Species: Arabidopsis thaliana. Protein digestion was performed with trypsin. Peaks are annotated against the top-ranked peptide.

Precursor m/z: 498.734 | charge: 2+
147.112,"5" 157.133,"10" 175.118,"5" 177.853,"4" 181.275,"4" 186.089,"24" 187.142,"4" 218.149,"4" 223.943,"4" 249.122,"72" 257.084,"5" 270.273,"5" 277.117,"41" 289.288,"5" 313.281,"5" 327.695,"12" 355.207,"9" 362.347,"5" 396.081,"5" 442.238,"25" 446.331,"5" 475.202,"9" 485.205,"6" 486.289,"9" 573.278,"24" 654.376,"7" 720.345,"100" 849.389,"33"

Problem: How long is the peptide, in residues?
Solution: A total of 8 residues.

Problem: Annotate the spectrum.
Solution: 147.11 = y1 | 218.15 = y2 | 249.12 = a2 | 277.12 = b2 | 355.21 = y3 | 442.24 = y4 | 573.28 = y5 | 720.35 = y6 | 849.39 = y7

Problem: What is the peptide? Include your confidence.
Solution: FEFMSHAK
How sure: 99%

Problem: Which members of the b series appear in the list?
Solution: b2.

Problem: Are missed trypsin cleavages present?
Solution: No site was missed.

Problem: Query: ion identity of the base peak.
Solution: m/z 720.345 is identified as y6, representing the last 6 residues (FMSHAK), charge 1+.

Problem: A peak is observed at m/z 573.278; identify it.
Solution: For m/z 573.278, the assignment is y5: the last 5 residues (MSHAK), charge 1+.